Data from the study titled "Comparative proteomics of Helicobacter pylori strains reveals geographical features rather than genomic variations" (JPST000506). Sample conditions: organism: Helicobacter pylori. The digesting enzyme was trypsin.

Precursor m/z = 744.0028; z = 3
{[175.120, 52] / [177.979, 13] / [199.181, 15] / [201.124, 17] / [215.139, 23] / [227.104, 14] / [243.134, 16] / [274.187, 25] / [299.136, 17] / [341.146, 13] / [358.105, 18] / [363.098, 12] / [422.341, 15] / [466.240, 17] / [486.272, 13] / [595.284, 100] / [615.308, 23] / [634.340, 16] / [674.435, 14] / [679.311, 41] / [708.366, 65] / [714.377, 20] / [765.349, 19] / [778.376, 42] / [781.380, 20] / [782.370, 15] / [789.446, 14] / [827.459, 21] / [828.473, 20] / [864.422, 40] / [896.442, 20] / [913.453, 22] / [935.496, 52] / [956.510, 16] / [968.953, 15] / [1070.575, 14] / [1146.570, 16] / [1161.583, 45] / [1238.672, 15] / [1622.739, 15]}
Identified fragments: nothing assigned
Match: no confident match
Measured neutral mass: 2228.987 Da